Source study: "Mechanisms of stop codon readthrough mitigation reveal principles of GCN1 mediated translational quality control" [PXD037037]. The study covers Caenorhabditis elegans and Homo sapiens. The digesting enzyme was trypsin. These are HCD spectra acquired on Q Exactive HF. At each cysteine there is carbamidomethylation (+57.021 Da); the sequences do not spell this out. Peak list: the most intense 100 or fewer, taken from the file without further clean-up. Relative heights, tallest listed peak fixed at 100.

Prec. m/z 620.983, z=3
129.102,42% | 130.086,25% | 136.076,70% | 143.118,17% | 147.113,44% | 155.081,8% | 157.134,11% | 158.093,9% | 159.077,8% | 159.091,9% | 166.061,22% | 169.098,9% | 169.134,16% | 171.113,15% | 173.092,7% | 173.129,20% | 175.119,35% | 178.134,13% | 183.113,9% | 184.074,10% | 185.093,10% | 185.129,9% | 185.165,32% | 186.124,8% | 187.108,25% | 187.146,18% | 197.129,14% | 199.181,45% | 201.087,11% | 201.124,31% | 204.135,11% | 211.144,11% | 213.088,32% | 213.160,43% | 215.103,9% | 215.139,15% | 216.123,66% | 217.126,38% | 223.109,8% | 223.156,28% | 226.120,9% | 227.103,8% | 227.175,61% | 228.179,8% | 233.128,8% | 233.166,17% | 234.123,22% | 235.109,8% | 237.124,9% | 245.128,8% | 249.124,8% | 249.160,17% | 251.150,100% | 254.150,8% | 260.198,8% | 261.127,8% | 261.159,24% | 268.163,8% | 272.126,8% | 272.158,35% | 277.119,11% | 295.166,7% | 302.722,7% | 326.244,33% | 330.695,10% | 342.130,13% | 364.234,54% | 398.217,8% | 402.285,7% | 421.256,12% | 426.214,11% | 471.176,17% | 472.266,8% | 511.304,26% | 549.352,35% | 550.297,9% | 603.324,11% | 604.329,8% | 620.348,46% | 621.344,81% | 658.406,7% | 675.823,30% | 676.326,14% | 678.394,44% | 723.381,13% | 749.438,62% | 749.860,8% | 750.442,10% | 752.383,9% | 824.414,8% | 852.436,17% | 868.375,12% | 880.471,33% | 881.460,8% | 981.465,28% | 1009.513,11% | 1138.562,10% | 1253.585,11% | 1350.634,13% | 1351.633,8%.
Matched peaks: y1 = 147.113 | y3 = 402.285 | y4 = 549.352 | y5 = 678.394 | y6 = 749.438 | y7 = 880.471 | y8 = 1009.513 | y9 = 1138.562 | y10 = 1253.585 | y11 = 1350.634 | y11^2+ = 675.823 | b2 = 251.150 | b3 = 364.234 | b4 = 511.304 | b6 = 723.381 | b7 = 852.436 | b8 = 981.465 | y1-18 = 129.102 | y1-17 = 130.086 | y5-18^2+ = 330.695 | a2 = 223.156 | internal PDE = 342.130 | internal HLF = 398.217 | internal PDEE = 471.176 | y11^2+ 13C = 676.326 | y6 13C = 750.442 | y11 13C = 1351.633
Peptide call: LHLFPDEEMAEFVRK (secure)
Modifications: none | Calculated monoisotopic mass: 1859.9240 Da | Intensity explained: 35% | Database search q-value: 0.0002 | Protein match: Ribosomal protein L13 (mrpl-13, Q95QL2) | Residues: 130-144 | Observed mass: 1859.927 Da | Residues the ladder does not order: L1-H2, V13-R14